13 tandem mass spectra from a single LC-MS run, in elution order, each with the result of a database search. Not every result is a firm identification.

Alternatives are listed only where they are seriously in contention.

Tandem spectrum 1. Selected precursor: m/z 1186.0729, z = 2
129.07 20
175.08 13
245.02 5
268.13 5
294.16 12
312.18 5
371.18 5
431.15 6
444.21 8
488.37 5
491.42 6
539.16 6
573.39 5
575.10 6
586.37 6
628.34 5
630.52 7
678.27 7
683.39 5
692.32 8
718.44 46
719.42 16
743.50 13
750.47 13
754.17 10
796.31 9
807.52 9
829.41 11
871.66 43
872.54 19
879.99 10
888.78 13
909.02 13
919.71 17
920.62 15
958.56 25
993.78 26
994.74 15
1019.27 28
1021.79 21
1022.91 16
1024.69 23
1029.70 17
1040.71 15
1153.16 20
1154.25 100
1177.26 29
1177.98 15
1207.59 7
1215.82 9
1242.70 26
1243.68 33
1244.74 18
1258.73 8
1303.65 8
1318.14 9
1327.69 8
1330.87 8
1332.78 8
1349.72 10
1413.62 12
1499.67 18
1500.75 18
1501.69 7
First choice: AATEALGEKSPEGTTVSGYDIM[Oxidation]K
Reliability: fairly high
Bonds covered: 7 of 22; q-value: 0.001
Peak identities: 294.16 (y2) | 829.41 (y7) | 1029.70 (y9) | 1413.62 (y13) | 444.21 (b5) | 743.50 (b8) | 871.66 (b9) | 958.56 (b10) | 129.07 (y1-H2O) | 586.37 (a7) | 1177.26 (parent-H2O^2) | 1177.98 (parent-NH3^2) | 872.54 (b9 M+1)

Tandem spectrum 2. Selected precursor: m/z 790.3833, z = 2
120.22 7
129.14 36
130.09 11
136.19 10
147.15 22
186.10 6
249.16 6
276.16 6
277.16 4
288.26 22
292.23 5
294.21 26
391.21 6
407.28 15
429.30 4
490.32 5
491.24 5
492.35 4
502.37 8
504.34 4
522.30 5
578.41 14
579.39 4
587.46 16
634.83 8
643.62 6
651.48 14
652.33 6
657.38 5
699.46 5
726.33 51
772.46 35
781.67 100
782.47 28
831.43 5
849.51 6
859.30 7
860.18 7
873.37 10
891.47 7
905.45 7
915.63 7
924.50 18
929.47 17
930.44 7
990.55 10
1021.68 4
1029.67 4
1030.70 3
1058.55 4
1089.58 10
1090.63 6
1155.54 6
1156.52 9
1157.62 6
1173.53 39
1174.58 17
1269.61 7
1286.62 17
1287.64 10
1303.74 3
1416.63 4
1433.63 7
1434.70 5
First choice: QEAERLSDEDLFK
Reliability: high
Bonds covered: 6 of 12; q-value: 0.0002
Peak identities: 147.15 (y1) | 294.21 (y2) | 407.28 (y3) | 522.30 (y4) | 651.48 (y5) | 726.33 (y12^2) | 929.47 (b8) | 1058.55 (b9) | 1173.53 (b10) | 587.46 (b10^2) | 1286.62 (b11) | 129.14 (y1-H2O) | 276.16 (y2-H2O) | 504.34 (y4-H2O) | 1155.54 (b10-H2O) | 1156.52 (b10-NH3) | 578.41 (b10-H2O^2) | 1269.61 (b11-NH3) | 1416.63 (b12-NH3) | 699.46 (a6) | 781.67 (parent-H2O^2) | 120.22 (imm F) | 652.33 (y5 M+1) | 930.44 (b8 M+1) | 1157.62 (b10-NH3 M+1) | 1174.58 (b10 M+1) | 1287.64 (b11 M+1)

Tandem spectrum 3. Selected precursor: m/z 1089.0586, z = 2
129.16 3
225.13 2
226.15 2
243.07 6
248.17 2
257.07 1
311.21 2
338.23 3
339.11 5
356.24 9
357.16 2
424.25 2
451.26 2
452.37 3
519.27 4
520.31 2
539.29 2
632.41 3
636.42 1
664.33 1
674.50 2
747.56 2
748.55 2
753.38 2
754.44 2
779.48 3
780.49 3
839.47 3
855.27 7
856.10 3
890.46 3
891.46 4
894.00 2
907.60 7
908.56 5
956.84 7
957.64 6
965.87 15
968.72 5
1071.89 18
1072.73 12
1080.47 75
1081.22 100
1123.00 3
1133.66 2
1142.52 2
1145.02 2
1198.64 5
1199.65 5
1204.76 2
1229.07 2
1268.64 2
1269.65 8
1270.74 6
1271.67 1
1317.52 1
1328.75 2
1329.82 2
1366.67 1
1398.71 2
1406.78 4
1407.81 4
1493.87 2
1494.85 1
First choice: QNLLSQSHAYQQFLRDTK
Reliability: high
Bonds covered: 12 of 17; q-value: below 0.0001
Peak identities: 248.17 (y2) | 519.27 (y4) | 632.41 (y5) | 779.48 (y6) | 907.60 (y7) | 1198.64 (y9) | 1269.65 (y10) | 1406.78 (y11) | 747.56 (y12^2) | 243.07 (b2) | 356.24 (b3) | 1142.52 (b10) | 1398.71 (b12) | 965.87 (b16^2) | 129.16 (y1-H2O) | 338.23 (b3-H2O) | 339.11 (b3-NH3) | 452.37 (b4-NH3) | 539.29 (b5-NH3) | 891.46 (b8-NH3) | 1080.47 (parent-H2O^2) | 357.16 (b3 M+1) | 520.31 (y4 M+1) | 1407.81 (y11 M+1)

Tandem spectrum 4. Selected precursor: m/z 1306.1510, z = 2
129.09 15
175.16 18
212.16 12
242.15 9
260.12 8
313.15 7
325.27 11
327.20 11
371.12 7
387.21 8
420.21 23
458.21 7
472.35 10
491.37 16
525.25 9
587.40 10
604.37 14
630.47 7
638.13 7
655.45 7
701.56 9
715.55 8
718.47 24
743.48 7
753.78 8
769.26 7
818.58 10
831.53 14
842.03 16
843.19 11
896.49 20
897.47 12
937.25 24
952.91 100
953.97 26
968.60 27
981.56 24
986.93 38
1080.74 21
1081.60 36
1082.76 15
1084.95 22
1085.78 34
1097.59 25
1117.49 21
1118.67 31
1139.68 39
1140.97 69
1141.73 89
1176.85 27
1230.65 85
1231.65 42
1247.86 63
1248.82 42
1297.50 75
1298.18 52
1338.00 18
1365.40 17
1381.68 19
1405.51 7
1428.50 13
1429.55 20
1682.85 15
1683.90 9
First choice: TASAPNLAETEKETAEHLNLAGTSR
Reliability: high
Bonds covered: 11 of 24; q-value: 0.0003
Peak identities: 175.16 (y1) | 420.21 (y4) | 491.37 (y5) | 604.37 (y6) | 718.47 (y7) | 831.53 (y8) | 968.60 (y9) | 1097.59 (y10) | 1140.97 (y21^2) | 1176.85 (y22^2) | 260.12 (b3) | 655.45 (b7) | 587.40 (y6-NH3) | 1381.68 (y13-NH3) | 242.15 (b3-H2O) | 313.15 (b4-H2O) | 525.25 (b6-NH3) | 1297.50 (parent-H2O^2)

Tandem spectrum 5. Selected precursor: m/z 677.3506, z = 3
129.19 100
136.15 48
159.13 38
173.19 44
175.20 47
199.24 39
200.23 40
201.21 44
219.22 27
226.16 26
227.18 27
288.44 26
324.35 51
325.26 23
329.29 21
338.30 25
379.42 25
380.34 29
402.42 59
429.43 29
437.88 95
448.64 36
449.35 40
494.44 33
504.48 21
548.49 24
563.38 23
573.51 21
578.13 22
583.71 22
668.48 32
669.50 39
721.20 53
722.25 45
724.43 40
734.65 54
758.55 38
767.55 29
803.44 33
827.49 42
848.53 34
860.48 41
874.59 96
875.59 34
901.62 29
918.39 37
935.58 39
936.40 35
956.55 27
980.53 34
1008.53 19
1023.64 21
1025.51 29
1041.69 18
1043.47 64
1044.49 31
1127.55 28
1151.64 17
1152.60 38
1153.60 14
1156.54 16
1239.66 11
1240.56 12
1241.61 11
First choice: KHVNPVQALSEFKAM[Oxidation]DSI
Reliability: high
Bonds covered: 7 of 17; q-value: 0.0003
Peak identities: 219.22 (y2) | 827.49 (y7) | 956.55 (y8) | 1043.47 (y9) | 1156.54 (y10) | 338.30 (b6^2) | 803.44 (b7) | 874.59 (b8) | 437.88 (b8^2) | 494.44 (b9^2) | 1025.51 (y9-H2O) | 548.49 (a5) | 875.59 (b8 M+1) | 1044.49 (y9 M+1)

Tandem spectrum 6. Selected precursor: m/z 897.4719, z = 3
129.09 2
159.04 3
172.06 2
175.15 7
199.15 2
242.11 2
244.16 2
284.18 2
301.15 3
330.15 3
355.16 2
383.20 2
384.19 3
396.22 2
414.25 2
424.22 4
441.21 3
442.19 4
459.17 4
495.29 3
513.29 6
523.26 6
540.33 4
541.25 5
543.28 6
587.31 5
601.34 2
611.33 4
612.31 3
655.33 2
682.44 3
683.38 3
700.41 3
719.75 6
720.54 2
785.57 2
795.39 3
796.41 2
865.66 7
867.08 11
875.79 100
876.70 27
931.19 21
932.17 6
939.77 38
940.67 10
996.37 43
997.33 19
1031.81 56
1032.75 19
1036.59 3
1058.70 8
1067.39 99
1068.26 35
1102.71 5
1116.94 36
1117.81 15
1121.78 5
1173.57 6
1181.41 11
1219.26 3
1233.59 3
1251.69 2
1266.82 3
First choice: GTGNEVAALQPPLVQLHEGSPYTRR
Reliability: fairly high
Bonds covered: 10 of 24; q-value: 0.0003
Peak identities: 175.15 (y1) | 1102.71 (y9) | 875.79 (y15^2) | 939.77 (y16^2) | 996.37 (y17^2) | 1031.81 (y18^2) | 1067.39 (y19^2) | 1116.94 (y20^2) | 1181.41 (y21^2) | 1266.82 (y23^2) | 159.04 (b2) | 330.15 (b4) | 459.17 (b5) | 700.41 (b8) | 414.25 (y3-H2O) | 441.21 (b5-H2O) | 442.19 (b5-NH3) | 540.33 (b6-H2O) | 541.25 (b6-NH3) | 611.33 (b7-H2O) | 683.38 (b8-NH3)

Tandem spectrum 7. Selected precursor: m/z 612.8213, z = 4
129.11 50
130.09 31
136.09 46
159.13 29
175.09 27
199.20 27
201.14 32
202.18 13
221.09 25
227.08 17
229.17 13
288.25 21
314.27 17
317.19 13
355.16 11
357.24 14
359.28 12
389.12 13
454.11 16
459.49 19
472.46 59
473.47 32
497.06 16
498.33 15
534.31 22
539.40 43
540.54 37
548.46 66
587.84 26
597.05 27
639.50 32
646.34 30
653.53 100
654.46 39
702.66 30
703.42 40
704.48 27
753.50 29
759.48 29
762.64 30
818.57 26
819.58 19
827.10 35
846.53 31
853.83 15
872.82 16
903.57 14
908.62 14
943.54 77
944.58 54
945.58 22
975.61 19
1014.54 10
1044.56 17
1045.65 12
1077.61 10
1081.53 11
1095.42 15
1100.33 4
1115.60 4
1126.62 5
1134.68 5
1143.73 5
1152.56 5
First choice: HSGAPREDSGTPLVTPSLLQMVR
Reliability: fairly high
Bonds covered: 10 of 22; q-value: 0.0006
Peak identities: 175.09 (y1) | 646.34 (y5) | 759.48 (y6) | 846.53 (y7) | 943.54 (y8) | 472.46 (y8^2) | 1044.56 (y9) | 1143.73 (y10) | 1095.42 (b11) | 548.46 (b11^2) | 597.05 (b12^2) | 653.53 (b13^2) | 702.66 (b14^2) | 753.50 (b15^2) | 639.50 (b19^3) | 1126.62 (y10-NH3) | 539.40 (b11-H2O^2) | 587.84 (b12-H2O^2) | 944.58 (y8 M+1) | 1045.65 (y9 M+1)

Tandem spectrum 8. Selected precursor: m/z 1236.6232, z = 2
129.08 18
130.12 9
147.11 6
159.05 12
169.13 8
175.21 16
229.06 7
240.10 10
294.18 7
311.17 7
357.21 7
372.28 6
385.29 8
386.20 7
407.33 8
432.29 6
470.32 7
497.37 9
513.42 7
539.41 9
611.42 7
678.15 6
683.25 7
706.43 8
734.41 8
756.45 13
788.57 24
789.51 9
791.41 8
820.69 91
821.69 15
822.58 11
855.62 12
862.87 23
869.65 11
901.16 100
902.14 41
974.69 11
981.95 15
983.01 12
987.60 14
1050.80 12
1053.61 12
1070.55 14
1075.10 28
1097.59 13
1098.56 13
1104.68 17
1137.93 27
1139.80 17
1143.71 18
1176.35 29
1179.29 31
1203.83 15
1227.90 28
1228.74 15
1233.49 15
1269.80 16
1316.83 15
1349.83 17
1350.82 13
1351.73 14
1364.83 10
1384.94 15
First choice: DKGVLQDGEDVLVNVNMVDKER
Reliability: fairly high
Bonds covered: 8 of 21; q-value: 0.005
Peak identities: 175.21 (y1) | 432.29 (y3) | 1104.68 (y9) | 1203.83 (y10) | 1316.83 (y11) | 1179.29 (y21^2) | 513.42 (b5) | 756.45 (b7) | 1269.80 (b12) | 1351.73 (b13-NH3) | 372.28 (a4) | 1227.90 (parent-H2O^2)

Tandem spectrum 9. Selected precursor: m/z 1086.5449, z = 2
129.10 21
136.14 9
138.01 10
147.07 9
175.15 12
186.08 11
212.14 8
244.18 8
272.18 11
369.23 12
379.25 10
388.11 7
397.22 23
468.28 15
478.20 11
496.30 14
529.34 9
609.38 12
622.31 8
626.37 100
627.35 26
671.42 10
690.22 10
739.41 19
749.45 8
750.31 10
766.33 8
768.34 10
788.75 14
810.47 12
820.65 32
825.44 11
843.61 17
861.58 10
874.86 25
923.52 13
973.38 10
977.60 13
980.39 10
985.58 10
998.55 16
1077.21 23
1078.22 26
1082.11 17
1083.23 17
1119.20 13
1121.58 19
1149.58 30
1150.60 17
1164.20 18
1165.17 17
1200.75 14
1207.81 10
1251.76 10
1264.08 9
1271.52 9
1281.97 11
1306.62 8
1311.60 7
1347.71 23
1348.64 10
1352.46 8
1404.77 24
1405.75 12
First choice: GGPGGAVGSGAGPTPELALPPCGPR
Reliability: high
Bonds covered: 13 of 24; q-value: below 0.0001
Peak identities: 175.15 (y1) | 272.18 (y2) | 529.34 (y5) | 626.37 (y6) | 739.41 (y7) | 810.47 (y8) | 923.52 (y9) | 1149.58 (y11) | 1347.71 (y13) | 1404.77 (y14) | 212.14 (b3) | 397.22 (b6) | 496.30 (b7) | 768.34 (b11) | 825.44 (b12) | 609.38 (y6-NH3) | 379.25 (b6-H2O) | 478.20 (b7-H2O) | 622.31 (b9-H2O) | 750.31 (b11-H2O) | 369.23 (a6) | 468.28 (a7) | 627.35 (y6 M+1) | 1150.60 (y11 M+1) | 1348.64 (y13 M+1) | 1405.75 (y14 M+1)

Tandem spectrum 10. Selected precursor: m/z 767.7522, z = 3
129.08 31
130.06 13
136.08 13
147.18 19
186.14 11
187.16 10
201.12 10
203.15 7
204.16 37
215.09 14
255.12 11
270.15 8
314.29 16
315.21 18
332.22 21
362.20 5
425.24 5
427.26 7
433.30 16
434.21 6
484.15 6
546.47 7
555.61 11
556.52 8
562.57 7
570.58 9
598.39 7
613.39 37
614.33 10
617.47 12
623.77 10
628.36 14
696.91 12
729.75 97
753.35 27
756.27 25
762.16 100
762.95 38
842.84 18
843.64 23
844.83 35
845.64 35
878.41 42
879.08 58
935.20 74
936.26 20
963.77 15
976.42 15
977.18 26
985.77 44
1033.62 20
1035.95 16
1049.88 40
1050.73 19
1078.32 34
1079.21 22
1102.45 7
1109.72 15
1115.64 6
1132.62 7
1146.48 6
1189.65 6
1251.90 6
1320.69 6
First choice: DRLLDTLRETQETLALTQGK
Reliability: fairly high
Bonds covered: 9 of 19; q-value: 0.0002
Peak identities: 147.18 (y1) | 204.16 (y2) | 332.22 (y3) | 433.30 (y4) | 546.47 (y5) | 617.47 (y6) | 1189.65 (y11) | 844.83 (y15^2) | 729.75 (y19^3) | 613.39 (b5) | 842.84 (b14^2) | 562.57 (b14^3) | 878.41 (b15^2) | 935.20 (b16^2) | 623.77 (b16^3) | 985.77 (b17^2) | 1049.88 (b18^2) | 1078.32 (b19^2) | 129.08 (y1-H2O) | 186.14 (y2-H2O) | 314.29 (y3-H2O) | 315.21 (y3-NH3) | 255.12 (b2-NH3) | 598.39 (b10-H2O^2) | 762.16 (parent-H2O^3) | 434.21 (y4 M+1) | 614.33 (b5 M+1)

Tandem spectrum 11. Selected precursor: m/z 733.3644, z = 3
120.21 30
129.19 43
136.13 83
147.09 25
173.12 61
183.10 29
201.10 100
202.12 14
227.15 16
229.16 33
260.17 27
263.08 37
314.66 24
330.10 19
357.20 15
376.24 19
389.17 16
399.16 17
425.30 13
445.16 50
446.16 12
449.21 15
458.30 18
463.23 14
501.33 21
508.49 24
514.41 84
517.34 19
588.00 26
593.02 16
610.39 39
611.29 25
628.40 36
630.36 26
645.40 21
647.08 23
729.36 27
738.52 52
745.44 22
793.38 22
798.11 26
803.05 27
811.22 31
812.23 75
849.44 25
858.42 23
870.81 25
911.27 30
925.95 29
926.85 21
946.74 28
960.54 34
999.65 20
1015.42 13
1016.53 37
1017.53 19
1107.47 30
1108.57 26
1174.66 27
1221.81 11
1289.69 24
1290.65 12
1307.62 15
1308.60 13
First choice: EAFDLFDADGTGTIDIKELK
Reliability: high
Bonds covered: 15 of 19; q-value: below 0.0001
Peak identities: 147.09 (y1) | 260.17 (y2) | 389.17 (y3) | 517.34 (y4) | 630.36 (y5) | 745.44 (y6) | 858.42 (y7) | 1016.53 (y9) | 1174.66 (y11) | 588.00 (y11^2) | 1289.69 (y12) | 645.40 (y12^2) | 738.52 (y14^2) | 812.23 (y15^2) | 925.95 (y17^2) | 201.10 (b2) | 463.23 (b4) | 129.19 (y1-H2O) | 803.05 (y15-H2O^2) | 183.10 (b2-H2O) | 330.10 (b3-H2O) | 445.16 (b4-H2O) | 173.12 (a2) | 999.65 (y18^2 or y9-NH3) | 120.21 (imm F) | 446.16 (b4-H2O M+1) | 1017.53 (y9 M+1) | 1290.65 (y12 M+1)

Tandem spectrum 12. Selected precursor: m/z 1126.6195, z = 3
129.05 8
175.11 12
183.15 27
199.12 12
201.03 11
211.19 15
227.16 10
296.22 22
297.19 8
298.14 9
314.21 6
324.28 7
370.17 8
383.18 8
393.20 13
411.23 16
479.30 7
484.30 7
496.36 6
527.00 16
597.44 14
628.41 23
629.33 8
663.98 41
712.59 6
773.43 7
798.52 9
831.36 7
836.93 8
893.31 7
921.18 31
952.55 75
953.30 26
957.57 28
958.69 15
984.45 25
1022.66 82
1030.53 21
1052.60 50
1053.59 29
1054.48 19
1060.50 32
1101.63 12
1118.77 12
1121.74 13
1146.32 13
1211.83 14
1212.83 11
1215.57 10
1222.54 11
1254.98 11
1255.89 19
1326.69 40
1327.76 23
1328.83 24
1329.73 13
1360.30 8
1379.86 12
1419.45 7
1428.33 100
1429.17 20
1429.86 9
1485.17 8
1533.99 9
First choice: ISLPLPTFSSLNLRETNLESLPLVDTHSKR
Reliability: fairly high
Bonds covered: 10 of 29; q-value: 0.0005
Peak identities: 175.11 (y1) | 628.41 (y5) | 1052.60 (y9) | 1211.83 (y21^2) | 1254.98 (y22^2) | 1328.83 (y23^2) | 952.55 (y25^3) | 1022.66 (y27^3) | 201.03 (b2) | 314.21 (b3) | 411.23 (b4) | 183.15 (b2-H2O) | 296.22 (b3-H2O) | 393.20 (b4-H2O) | 383.18 (a4) | 496.36 (a5) | 527.00 (y9^2 or y4) | 629.33 (y5 M+1) | 1053.59 (y9 M+1)

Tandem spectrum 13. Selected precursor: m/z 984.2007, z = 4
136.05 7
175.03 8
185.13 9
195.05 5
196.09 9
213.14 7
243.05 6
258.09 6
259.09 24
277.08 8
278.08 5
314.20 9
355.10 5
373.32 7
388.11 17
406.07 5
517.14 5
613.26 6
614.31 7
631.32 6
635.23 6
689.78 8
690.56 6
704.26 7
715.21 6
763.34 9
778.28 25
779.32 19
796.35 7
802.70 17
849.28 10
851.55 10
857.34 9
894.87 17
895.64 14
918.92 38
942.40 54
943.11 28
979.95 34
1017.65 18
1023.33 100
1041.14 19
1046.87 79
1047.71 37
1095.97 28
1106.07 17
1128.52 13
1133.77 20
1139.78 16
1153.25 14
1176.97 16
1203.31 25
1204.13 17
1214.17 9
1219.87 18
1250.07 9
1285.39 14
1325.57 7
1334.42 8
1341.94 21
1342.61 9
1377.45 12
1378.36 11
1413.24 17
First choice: EM[Oxidation]EENFALEAANYEDTIGRLQDEIQNMKEEMAR
Reliability: medium
Next best: EM[Oxidation]EENFALEAANYQDTIGRLQDEIQNMKEEMAR isolated at M+1, very low
Peak identities under the best match: 175.03 (y1) | 635.23 (y5) | 763.34 (y6) | 689.78 (y11^2) | 1285.39 (y21^2) | 857.34 (y21^3) | 1341.94 (y22^2) | 1377.45 (y23^2) | 918.92 (y23^3) | 1413.24 (y24^2) | 942.40 (y24^3) | 1023.33 (y26^3) | 1046.87 (y27^3) | 1095.97 (y28^3) | 1176.97 (y30^3) | 277.08 (b2) | 406.07 (b3) | 796.35 (b6) | 259.09 (b2-H2O) | 388.11 (b3-H2O) | 517.14 (b4-H2O) | 631.32 (b5-H2O) | 778.28 (b6-H2O) | 849.28 (b7-H2O) | 1334.42 (b23-H2O^2 or b23-NH3^2) | 979.95 (parent-H2O^4) | 136.05 (imm Y)

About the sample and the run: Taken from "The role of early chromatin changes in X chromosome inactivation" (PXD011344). The sample material stems from Mus musculus. The study examines the order of chromatin and transcription changes during X chromosome loss of activity, induced by doxycycline-driven Xist expression in female mouse embryonic stem cells. To find HDAC3 interaction partners, anti-FLAG immunoprecipitations from endogenously 3xFLAG-tagged HDAC3 cells were compared with untagged parental cells by label-free mass spectrometry, in five replicates each. Experimental condition: strain: TX1072 female embryonic stem cell line or derived clone; material: embryonic stem cell nuclear extract; extract: anti-FLAG immunoprecipitation, on-bead digest. Proteolysis: trypsin. The instrument was Orbitrap Fusion, and the fragmentation method was HCD. Expect fragment mass errors of up to 0.5 m/z.